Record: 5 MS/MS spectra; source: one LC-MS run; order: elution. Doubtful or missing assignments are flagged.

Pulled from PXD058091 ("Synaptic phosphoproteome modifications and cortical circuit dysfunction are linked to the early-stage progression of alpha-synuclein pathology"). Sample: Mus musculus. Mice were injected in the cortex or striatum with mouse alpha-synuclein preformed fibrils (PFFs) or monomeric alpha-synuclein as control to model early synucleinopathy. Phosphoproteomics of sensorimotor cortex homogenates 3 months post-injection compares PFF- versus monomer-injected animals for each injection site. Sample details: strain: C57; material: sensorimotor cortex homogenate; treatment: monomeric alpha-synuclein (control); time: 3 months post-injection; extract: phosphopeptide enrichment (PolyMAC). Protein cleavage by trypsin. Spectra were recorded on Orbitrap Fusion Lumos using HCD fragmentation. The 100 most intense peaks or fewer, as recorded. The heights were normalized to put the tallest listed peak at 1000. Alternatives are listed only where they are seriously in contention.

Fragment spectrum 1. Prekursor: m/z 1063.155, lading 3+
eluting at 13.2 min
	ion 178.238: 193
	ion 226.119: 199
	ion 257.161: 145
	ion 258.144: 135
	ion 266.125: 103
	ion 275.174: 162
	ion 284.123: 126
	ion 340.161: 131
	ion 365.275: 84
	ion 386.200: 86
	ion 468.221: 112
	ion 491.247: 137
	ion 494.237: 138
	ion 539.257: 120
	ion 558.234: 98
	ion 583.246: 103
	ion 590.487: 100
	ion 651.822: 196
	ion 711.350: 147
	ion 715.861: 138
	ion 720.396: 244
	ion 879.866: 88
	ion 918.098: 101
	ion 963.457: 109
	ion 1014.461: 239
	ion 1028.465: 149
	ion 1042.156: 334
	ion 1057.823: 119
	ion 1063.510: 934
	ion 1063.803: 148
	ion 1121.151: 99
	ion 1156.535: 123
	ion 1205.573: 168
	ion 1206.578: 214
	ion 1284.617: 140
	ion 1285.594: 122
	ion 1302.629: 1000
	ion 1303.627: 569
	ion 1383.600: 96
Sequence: DSVM(+15.99)HQKDEALDEENKPGGQQDKTSEQK
Confidence: 90%
PTMs: oxidation on M4
Source protein: Microtubule-associated protein 1A (Map1a, Q9QYR6)
Fragment assignments: y2-H2O (257.161); y2-NH3 (258.144); HQ internal (266.125); y2 (275.174); b3-H2O (284.123); PGGQ internal (340.161); y3-H2O (386.200); PGGQQ internal (468.221); y4 (491.247); PGGQQD internal (583.246); y12²⁺ (651.822); y13²⁺ (715.861); y6 (720.396); y8 (963.457); y11 (1205.573); b11-CH4SO (1206.578); y12-H2O (1284.617); y12-NH3 (1285.594); y12 (1302.629); y12 M+1 (1303.627); b25-H2O²⁺ (1383.600)

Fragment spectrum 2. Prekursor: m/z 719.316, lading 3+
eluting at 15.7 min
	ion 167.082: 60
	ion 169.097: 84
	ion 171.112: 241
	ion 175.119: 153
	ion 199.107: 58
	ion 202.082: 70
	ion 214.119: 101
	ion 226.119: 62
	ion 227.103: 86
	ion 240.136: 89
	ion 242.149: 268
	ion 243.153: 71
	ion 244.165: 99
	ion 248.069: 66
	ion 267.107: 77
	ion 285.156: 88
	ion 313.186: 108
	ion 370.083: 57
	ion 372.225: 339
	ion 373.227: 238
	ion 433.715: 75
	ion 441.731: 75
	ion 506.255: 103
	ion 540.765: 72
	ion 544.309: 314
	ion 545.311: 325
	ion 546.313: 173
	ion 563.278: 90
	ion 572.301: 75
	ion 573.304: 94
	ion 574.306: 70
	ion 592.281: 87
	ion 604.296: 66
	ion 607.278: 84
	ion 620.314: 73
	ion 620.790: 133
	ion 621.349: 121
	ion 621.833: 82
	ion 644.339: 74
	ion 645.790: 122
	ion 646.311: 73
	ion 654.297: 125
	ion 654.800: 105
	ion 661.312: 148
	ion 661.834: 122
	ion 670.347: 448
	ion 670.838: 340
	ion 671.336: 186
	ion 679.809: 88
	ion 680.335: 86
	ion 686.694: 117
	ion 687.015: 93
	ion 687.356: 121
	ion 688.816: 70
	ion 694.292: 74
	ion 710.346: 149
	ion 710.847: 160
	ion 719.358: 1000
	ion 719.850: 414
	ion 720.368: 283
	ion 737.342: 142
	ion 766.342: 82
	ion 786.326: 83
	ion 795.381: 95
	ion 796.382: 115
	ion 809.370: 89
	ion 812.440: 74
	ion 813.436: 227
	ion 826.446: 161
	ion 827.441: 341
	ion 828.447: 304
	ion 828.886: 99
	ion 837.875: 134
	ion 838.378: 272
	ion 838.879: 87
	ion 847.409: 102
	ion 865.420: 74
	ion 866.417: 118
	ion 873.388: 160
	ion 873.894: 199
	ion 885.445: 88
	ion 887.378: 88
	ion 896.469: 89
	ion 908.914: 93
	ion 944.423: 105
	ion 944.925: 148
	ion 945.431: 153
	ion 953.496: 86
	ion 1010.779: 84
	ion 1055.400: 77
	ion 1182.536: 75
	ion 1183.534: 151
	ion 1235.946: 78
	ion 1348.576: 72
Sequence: VAAAAGSGPS(+79.97)PPC(+57.02)SPGHDRER
Confidence: 90%
Other candidates: VAAAAGSGPSPPC(+57.02)S(+79.97)PGHDRER, 10%
PTMs: phosphorylation on S10 and carbamidomethylation on C13
Source protein: Phosphatidylinositol 4-kinase type 2-alpha (Pi4k2a, Q2TBE6)
Fragment assignments (first sequence): b2 (171.112); y1 (175.119); GSG internal (202.082); AAA internal (214.119); b3 (242.149); b3 M+1 (243.153); AAAA internal (285.156); b4 (313.186); y7²⁺ (433.715); y11-NH3²⁺ (645.790); y11²⁺ (654.297); y11²⁺ M+1 (654.800); y12-H3PO4²⁺ (688.816); y13-H3PO4²⁺ (737.342); y13²⁺ (786.326); y15-H3PO4²⁺ (809.370); y16-H3PO4²⁺ (837.875); y7 (866.417); y17-H3PO4²⁺ (873.388); y17-H3PO4²⁺ M+1 (873.894); y18-H3PO4²⁺ (908.914); y19-H3PO4²⁺ (944.423); y19-H3PO4²⁺ M+1 (944.925); y19-H3PO4²⁺ M+2 (945.431)

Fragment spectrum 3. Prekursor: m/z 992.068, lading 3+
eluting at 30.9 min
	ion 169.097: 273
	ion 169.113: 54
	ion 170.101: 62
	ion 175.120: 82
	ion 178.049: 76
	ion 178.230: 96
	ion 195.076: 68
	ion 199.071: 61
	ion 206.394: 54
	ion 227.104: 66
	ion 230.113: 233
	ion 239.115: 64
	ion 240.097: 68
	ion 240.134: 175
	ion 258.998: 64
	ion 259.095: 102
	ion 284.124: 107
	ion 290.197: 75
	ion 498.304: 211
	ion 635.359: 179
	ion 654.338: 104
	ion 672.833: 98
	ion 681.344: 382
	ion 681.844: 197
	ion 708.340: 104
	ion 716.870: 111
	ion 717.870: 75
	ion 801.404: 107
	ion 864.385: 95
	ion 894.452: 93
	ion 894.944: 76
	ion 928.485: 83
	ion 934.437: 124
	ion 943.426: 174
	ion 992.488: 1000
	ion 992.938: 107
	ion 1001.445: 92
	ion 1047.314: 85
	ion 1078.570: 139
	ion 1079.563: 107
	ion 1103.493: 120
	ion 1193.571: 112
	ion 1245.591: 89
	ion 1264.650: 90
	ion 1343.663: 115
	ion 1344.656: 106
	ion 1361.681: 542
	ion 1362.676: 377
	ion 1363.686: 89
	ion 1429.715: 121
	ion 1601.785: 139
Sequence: TQS(+79.97)DDSGDDDEEPAAPADNSELHHTLK
Confidence: 45%
Other candidates: TQSDDS(+79.97)GDDDEEPAAPADNSELHHTLK, 40%
Source protein: Oxysterol-binding protein 2 (Osbp2, Q5QNQ6)
Fragment assignments (first sequence): PA internal (169.097); PA internal M+1 (170.101); EP internal (227.104); b2 (230.113); HT internal (239.115); PAA internal (240.134); PAD internal (284.124); y4 (498.304); y5 (635.359); y12-NH3²⁺ (672.833); y12²⁺ (681.344); y12²⁺ M+1 (681.844); y13-NH3²⁺ (708.340); y13²⁺ (716.870); y9 (1078.570); y10 (1193.571); y11 (1264.650); y12-H2O (1343.663); y12-H2O M+1 (1344.656); y12 (1361.681); y12 M+1 (1362.676); y12 M+2 (1363.686)

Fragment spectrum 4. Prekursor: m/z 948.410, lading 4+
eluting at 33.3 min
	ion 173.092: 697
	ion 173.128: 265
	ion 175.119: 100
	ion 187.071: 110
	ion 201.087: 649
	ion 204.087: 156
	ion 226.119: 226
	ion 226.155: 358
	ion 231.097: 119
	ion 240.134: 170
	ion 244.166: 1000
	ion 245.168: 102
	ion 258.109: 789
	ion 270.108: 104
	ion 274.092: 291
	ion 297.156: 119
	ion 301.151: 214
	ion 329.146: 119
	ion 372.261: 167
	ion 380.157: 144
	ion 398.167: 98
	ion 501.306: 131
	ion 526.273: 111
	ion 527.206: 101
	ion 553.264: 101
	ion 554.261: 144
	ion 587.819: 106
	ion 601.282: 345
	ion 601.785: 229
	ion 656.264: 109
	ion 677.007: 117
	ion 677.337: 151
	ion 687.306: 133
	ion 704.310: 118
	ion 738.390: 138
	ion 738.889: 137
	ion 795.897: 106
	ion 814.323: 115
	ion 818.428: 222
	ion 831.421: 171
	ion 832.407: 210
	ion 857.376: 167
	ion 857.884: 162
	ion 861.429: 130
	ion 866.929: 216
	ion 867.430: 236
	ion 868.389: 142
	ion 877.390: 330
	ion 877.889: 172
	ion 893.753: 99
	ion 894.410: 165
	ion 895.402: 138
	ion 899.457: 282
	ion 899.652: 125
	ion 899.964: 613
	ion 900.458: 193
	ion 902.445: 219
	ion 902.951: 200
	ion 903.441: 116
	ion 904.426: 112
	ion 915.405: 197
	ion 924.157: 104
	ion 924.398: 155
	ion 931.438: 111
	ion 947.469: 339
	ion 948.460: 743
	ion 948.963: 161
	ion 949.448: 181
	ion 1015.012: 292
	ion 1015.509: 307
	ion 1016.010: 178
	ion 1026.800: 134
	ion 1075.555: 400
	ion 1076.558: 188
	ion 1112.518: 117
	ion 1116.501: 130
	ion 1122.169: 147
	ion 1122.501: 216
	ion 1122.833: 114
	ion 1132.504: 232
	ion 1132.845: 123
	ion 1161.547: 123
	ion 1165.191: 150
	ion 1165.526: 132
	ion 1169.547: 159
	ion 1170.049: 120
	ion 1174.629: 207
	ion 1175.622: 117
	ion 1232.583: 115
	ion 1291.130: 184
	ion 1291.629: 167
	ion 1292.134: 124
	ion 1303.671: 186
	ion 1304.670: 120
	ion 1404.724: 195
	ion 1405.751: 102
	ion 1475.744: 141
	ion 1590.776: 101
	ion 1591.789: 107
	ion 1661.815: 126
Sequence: AEGAGTEEEGT(+79.97)PKES(+79.97)EPQAAADATEVKESTEEKPK
Confidence: 65%
Other candidates: AEGAGT(+79.97)EEEGTPKES(+79.97)EPQAAADATEVKESTEEKPK, 25%; AEGAGT(+79.97)EEEGT(+79.97)PKESEPQAAADATEVKESTEEKPK, 10%
Source protein: Brain acid soluble protein 1 (Basp1, Q91XV3)
Fragment assignments (first sequence): a2 (173.092); EG internal (187.071); b2 (201.087); PQ internal (226.119); y2-H2O (226.155); TE internal (231.097); y2 (244.166); y2 M+1 (245.168); b3 (258.109); PQA internal (297.156); a4 (301.151); b4 (329.146); y3 (372.261); y4 (501.306); PQAAAD internal (554.261); y10²⁺ (587.819); y19³⁺ (677.007); y19³⁺ M+1 (677.337); y13²⁺ (738.390); y13²⁺ M+1 (738.889); y14²⁺ (795.897); y7 (818.428); y15²⁺ (831.421); y16²⁺ (866.929); y16²⁺ M+1 (867.430); y24³⁺ (893.753); y17²⁺ (902.445); y17²⁺ M+1 (902.951); y19²⁺ (1015.012); y19²⁺ M+1 (1015.509); y19²⁺ M+2 (1016.010); y9 (1075.555); y9 M+1 (1076.558); y10 (1174.629); y24-H3PO4²⁺ (1291.130); y24-H3PO4²⁺ M+1 (1291.629); y24-H3PO4²⁺ M+2 (1292.134); y11 (1303.671); y11 M+1 (1304.670); y12 (1404.724); y13 (1475.744); y14 (1590.776); y14 M+1 (1591.789); y15 (1661.815)

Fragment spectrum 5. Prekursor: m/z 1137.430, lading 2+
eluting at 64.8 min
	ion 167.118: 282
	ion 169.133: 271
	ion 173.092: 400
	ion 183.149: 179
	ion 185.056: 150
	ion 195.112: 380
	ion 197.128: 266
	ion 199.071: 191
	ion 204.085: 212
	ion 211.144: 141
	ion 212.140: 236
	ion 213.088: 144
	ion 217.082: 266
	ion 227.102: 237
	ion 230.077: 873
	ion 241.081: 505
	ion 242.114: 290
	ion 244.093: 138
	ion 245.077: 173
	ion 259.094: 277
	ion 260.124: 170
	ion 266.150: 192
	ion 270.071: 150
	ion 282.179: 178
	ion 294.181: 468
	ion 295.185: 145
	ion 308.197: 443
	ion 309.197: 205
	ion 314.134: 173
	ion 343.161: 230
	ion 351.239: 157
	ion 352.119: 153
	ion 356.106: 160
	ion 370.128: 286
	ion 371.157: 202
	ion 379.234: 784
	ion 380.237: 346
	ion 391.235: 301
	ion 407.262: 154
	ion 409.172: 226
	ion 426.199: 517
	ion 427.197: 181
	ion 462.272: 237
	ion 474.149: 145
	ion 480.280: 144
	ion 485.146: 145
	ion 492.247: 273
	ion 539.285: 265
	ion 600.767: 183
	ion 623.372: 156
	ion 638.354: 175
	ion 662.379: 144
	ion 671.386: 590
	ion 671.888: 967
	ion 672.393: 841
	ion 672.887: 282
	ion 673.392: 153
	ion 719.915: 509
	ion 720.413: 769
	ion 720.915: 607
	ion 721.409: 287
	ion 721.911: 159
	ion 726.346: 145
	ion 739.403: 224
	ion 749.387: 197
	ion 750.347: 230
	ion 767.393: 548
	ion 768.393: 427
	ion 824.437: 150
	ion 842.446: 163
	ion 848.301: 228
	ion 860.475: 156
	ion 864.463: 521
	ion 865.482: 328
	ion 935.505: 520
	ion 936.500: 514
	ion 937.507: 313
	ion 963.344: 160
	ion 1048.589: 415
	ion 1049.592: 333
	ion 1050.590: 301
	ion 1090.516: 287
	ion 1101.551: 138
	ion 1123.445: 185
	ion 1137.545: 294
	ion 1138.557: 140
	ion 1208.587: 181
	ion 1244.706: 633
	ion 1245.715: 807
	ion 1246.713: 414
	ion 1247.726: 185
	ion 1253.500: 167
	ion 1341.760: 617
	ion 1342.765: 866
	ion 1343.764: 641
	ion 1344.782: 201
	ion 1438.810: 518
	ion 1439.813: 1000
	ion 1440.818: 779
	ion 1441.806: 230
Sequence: DNLTLWTS(+79.97)DQQDDDGGEGNN
Confidence: 30%
Other candidates: DNLTLWT(+79.97)SDQQDDDGGEGNN, 20%; DNLT(+79.97)LWTSDQQDDDGGEGNN, 5%; something unlisted, 45%
Fragment assignments (first sequence): b2 (230.077); b3 (343.161); b4-H2O (426.199); b5-H2O (539.285); b6-NH3 (726.346)